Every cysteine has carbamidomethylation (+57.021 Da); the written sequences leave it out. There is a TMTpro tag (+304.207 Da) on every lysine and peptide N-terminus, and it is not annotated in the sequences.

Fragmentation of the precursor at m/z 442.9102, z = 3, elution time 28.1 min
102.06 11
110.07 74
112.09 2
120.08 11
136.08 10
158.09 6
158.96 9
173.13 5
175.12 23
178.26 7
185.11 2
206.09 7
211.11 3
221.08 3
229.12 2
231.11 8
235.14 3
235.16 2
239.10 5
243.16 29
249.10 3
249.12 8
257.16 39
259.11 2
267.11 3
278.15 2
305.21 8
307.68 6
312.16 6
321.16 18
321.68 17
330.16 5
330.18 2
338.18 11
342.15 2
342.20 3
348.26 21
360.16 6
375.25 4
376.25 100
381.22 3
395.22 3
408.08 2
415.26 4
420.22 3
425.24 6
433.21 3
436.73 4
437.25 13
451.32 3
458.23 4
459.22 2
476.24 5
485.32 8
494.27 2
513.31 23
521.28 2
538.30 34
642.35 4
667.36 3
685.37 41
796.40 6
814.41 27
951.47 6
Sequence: AHEFTVYR, almost certain
Modified residues: only the fixed ones
Chemical formula: C55[13C]7H92N14[15N]2O16
Explained intensity: 79%
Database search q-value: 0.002
Source protein: BOS complex subunit NCLN (Ncln, Q8VCM8)
Location: 43-50
Annotation: Imm-E = 102.06, Imm-H = 110.07, Imm-R-NH3 = 112.09, Imm-F = 120.08, Imm-Y = 136.08, y1-NH3 = 158.09, y1 = 175.12, internal-FT-H2O = 231.11, internal-HE-H2O = 249.10, internal-FT = 249.12, b2(2+) = 257.16, internal-HE = 267.11, cleaved tag = 305.21, y2-NH3 = 321.16, b3(2+) = 321.68, y2 = 338.18, a1 = 348.26, b1 = 376.25, b4(2+) = 395.22, y3-NH3 = 420.22, b5-H2O(2+) = 436.73, y3 = 437.25, y7(2+) = 476.24, a2 = 485.32, b2 = 513.31, y4-NH3 = 521.28, y4 = 538.30, b3 = 642.35, y5-H2O = 667.36, y5 = 685.37, y6-H2O = 796.40, y6 = 814.41, y7 = 951.47

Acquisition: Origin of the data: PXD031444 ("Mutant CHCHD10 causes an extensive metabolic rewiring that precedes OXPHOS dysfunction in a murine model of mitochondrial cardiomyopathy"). In terms of species, the sample is from Mus musculus. Peptides were generated by digestion with trypsin. Fragmentation: HCD; instrument: Orbitrap Fusion Lumos.